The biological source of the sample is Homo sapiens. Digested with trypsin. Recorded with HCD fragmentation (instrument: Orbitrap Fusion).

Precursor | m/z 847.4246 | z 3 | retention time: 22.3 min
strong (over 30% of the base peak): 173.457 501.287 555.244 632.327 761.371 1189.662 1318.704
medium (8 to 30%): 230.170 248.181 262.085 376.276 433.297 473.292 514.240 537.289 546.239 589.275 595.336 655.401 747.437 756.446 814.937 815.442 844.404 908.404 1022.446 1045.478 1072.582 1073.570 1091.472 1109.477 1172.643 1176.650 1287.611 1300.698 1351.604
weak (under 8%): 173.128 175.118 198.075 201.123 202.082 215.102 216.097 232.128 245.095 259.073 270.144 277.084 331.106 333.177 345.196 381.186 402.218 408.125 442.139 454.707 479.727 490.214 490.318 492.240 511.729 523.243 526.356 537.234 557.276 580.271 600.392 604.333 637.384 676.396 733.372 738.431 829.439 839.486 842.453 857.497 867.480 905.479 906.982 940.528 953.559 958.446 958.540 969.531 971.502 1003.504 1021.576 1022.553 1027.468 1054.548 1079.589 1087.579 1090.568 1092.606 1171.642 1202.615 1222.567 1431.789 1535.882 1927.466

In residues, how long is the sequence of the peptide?
A total of 19 residues.

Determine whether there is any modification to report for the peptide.
Yes, specifically a TMT 6/10/11-plex tag on the N-terminus, oxidation on M6 and a TMT 6/10/11-plex tag on K13.

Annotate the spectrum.
SI-CO internal at 173.128 | SI internal at 201.123 | NS internal at 202.082 | y2-NH3 at 215.102 | TN internal at 216.097 | intact tag at 230.170 | y2 at 232.128 | EM[+15.9949]-H2O internal at 259.073 | M[+15.9949]N internal at 262.085 | EM[+15.9949] internal at 277.084 | y3 at 333.177 | b1 at 345.196 | b2 at 402.218 | MEM[+15.9949] internal at 408.125 | a3 at 473.292 | b3 at 501.287 | PAK[+229.1629] internal at 526.356 | y9²⁺ at 595.336 | a4 at 604.333 | b4 at 632.327 | EPAK[+229.1629] internal at 655.401 | a5 at 733.372 | PAK[+229.1629]ET internal at 756.446 | b5 at 761.371 | b6-CH4SO at 844.404 | PAK[+229.1629]ETT internal at 857.497 | b6 at 908.404 | b7-CH4SO at 958.446 | b14²⁺ at 1003.504 | y7 at 1021.576 | b7 at 1022.446 | b8-CH4SO at 1045.478 | b8-H2O at 1091.472 | y8 at 1092.606 | b8 at 1109.477 | y9-H2O at 1171.642 | y9-NH3 at 1172.643 | y9 at 1189.662 | b9 at 1222.567 | b10-CH4SO at 1287.611 | y10-H2O at 1300.698 | y10 at 1318.704 | b10 at 1351.604 | y11 at 1431.789

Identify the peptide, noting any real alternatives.
[+229.1629]-DGVMEM[+15.9949]NSIEPAK[+229.1629]ETTTNV (confidence 99%)